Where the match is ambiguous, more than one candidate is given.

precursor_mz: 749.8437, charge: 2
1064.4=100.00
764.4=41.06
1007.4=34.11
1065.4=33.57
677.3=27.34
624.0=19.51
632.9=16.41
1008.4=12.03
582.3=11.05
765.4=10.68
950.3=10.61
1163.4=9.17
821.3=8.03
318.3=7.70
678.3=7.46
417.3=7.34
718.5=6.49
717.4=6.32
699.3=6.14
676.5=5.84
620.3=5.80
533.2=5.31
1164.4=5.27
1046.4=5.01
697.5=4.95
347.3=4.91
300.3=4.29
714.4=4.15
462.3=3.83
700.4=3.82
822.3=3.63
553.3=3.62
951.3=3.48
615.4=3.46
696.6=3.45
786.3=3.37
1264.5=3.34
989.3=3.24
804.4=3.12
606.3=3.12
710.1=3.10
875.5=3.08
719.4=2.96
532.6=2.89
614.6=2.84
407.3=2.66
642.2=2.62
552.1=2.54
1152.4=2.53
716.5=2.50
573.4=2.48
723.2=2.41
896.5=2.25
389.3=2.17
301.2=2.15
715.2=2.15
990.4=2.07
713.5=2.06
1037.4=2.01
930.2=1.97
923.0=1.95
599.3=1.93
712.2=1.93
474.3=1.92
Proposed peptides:
1) FSTVGGE(cam)SGSADTAR - 0.70
2) something else - 0.30
Precursor neutral mass: 1497.673 Da
Peaks accounted for: y3 (347.3) | y4 (462.3) | y5 (533.2) | y6 (620.3) | y7 (677.3) | y8 (764.4) | y9 (950.3) | y10 (1007.4) | y11 (1064.4) | y12 (1163.4) | y12^2 (582.3) | y13 (1264.5) | y13^2 (632.9) | b8 (822.3) | b11 (1037.4) | b12 (1152.4) | y10-H2O (989.3) | y11-H2O (1046.4) | y13-H2O^2 (624.0) | b4-H2O (417.3) | a4 (407.3) | y7+i (678.3) | y8+i (765.4) | y9+i (951.3) | y10+i (1008.4) | y11+i (1065.4) | y12+i (1164.4)

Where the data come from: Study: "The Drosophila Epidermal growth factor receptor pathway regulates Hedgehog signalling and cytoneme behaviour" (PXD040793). The sample was obtained from Drosophila melanogaster. Conditions of this sample: material: whole larvae; genotype: act-Gal4, Gal80ts > UAS-Ihog-RFP; treatment: RFP-Trap pull-down of Ihog-RFP; time: 18 h transgene expression; extract: RFP-Trap immunoprecipitate. Proteins were cut into peptides with trypsin. MS/MS on LTQ Orbitrap Velos, fragmentation by CID. The fragment scans are low resolution (about ±0.5 m/z).